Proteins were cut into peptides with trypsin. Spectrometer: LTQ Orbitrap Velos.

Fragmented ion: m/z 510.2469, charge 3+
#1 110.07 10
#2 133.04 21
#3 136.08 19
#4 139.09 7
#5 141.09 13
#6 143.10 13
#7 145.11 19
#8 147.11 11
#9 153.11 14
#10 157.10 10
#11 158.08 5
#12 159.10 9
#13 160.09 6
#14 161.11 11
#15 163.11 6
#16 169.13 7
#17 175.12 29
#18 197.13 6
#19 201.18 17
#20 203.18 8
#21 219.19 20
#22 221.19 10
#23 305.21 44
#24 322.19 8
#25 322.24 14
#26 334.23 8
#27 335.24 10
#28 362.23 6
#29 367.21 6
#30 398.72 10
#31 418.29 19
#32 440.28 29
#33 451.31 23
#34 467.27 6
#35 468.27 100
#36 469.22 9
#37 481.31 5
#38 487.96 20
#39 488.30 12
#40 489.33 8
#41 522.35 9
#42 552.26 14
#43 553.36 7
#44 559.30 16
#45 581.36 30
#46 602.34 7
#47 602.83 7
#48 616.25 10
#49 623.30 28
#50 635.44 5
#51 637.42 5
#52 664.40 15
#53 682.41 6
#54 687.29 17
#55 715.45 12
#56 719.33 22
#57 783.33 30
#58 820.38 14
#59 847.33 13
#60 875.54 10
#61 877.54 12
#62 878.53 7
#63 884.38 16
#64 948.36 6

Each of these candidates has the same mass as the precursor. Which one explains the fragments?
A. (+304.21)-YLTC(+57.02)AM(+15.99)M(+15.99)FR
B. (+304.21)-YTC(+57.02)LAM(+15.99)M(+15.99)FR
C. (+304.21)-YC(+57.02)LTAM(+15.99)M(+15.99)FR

A fits best. Matching b and y ions: 10 for A, 6 for B and 6 for C.

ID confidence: near certain, 99%
Annotated peaks:
| m/z | ion |
|---|---|
| 175.12 | y1 |
| 322.19 | y2 |
| 469.22 | y3 |
| 616.25 | y4 |
| 687.29 | y5 |
| 847.33 | y6 |
| 948.36 | y7 |
| 468.27 | b1 |
| 581.36 | b2 |
| 682.41 | b3 |
| 552.26 | y4-CH4SO |
| 623.30 | y5-CH4SO |
| 783.33 | y6-CH4SO |
| 884.38 | y7-CH4SO |
| 664.40 | b3-H2O |
| 440.28 | a1 |
| 553.36 | a2 |
| 133.04 | imm C(cam) |
| 136.08 | imm Y |